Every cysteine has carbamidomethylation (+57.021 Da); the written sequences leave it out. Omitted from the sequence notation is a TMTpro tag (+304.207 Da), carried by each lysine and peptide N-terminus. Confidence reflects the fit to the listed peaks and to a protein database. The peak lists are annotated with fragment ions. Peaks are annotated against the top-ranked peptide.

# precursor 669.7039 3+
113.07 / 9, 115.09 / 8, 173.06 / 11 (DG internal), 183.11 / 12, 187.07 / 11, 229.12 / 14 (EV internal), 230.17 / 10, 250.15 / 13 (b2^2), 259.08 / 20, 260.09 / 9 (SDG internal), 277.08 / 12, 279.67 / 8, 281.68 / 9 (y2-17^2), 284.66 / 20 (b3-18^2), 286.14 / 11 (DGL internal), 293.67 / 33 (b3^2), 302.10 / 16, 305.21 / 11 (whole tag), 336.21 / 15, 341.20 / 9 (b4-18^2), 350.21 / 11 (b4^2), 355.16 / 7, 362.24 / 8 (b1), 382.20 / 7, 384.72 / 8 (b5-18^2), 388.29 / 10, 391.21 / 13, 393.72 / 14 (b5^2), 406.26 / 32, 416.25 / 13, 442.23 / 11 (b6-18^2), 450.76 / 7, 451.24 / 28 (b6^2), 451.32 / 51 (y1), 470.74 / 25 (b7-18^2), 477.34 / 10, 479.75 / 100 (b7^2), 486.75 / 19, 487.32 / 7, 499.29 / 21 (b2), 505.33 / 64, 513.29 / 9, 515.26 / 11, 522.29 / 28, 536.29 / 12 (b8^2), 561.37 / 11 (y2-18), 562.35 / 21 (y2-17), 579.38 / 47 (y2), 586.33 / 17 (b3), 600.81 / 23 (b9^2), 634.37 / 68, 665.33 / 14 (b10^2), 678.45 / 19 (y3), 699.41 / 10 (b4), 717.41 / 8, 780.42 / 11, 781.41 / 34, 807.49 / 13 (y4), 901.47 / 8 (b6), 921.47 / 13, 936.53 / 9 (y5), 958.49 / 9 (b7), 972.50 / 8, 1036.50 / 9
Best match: GHSLSDGLEEVQK 99%
Elemental formula: C74[13C]14H145N19[15N]4O29; Mass error: -1.5 ppm; Cleavages seen: 12 of 12; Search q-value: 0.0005; Observed mass: 2006.090 Da

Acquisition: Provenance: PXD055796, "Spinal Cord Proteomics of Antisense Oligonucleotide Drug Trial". Sampled organism(s): Homo sapiens. Recorded for this sample: run type: fraction series; material: spinal cord tissue; extract: high-pH reversed-phase peptide fraction; fraction: 60. Cleaved with trypsin. Which instrument and fragmentation? Orbitrap Astral and HCD.